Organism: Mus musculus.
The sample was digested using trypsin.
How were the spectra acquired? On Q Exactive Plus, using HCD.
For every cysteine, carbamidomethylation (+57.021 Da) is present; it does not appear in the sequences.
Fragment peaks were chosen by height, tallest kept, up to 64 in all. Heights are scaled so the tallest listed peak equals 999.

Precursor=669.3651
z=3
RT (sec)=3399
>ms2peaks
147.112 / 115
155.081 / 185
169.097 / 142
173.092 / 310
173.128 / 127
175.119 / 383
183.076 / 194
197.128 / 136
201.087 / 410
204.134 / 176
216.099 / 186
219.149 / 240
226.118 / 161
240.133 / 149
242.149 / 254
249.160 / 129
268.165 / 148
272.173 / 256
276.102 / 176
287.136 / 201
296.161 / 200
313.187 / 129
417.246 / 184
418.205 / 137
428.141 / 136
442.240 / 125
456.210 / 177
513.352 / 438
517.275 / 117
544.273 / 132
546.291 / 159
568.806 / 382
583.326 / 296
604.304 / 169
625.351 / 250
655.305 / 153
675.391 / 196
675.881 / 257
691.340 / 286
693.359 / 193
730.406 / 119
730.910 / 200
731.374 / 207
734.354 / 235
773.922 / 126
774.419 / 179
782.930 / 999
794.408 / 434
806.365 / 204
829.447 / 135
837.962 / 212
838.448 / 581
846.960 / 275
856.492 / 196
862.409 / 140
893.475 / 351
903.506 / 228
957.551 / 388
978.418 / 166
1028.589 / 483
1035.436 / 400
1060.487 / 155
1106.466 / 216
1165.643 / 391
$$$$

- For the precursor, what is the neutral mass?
  Neutral mass = 3 × (m/z − 1.00728) = 2005.073 Da.

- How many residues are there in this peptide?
  Residues: 18.

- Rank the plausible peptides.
    EALQSQALHATSQQPLRK - 99%

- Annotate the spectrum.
  - 147.112: y1+ +K
- 513.352: y4+ +PLR
- 856.492: y7+ +SQQ
- 957.551: y8+ +T
- 1028.589: y9+ +A
- 1165.643: y10+ +H
- 583.326: y10++
- 675.391: y12++ +AL
- 782.930: y14++ +SQ
- 846.960: y15++ +Q
- 903.506: y16++ +L
- 201.087: b2+ +EA
- 730.406: y13-H2O++
- 730.910: y13-NH3++
- 773.922: y14-H2O++
- 774.419: y14-NH3++
- 837.962: y15-H2O++
- 838.448: y15-NH3++
- 183.076: b2-H2O+
- 296.161: b3-H2O+
- 173.092: a2+
- 216.099: internal-QS
- 226.118: internal-QP
- 242.149: internal-LQ
- 287.136: internal-SQA
- 313.187: internal-ALQ

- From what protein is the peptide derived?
  Septin-8 (Septin8, Q8CHH9), residues 406 to 423.